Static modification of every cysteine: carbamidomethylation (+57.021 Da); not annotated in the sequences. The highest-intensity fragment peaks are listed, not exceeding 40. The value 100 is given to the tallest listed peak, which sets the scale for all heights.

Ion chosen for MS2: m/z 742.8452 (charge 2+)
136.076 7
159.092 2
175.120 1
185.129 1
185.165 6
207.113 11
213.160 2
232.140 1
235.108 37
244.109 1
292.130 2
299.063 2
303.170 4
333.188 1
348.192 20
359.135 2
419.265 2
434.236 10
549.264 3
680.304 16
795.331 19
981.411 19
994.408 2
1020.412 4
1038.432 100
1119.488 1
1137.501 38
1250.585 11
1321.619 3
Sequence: YALVGWDMDTTGR (secure)
Elemental formula: C65H97N17O21S; Calculated mass: 1483.6766 Da; Bond coverage: 12 of 12; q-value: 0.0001; Order taken from the database: none
Annotation: 136.08 -> immonium Y, 159.09 -> immonium W, 175.12 -> y1, 185.13 -> internal AL, 185.17 -> internal LV-CO, 207.11 -> a2, 213.16 -> internal LV, 232.14 -> y2, 235.11 -> b2, 244.11 -> internal GW, 333.19 -> y3, 348.19 -> b3, 359.14 -> internal GWD, 434.24 -> y4, 549.26 -> y5, 680.30 -> y6, 795.33 -> y7, 981.41 -> y8, 1020.41 -> y9-H2O, 1038.43 -> y9, 1119.49 -> y10-H2O, 1137.50 -> y10, 1250.59 -> y11, 1321.62 -> y12

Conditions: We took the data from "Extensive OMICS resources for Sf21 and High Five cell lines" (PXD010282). Species listed for the study: Spodoptera frugiperda and Trichoplusia ni. Recorded for this sample: strain: High Five; material: cells; extract: tryptic peptides, high pH reversed-phase prefractionated; method: MaxQuant Andromeda peak list, HCD FTMS. The sample was digested using trypsin. Processing: isotope clusters collapsed and converted to charge 1; other peaks left as measured.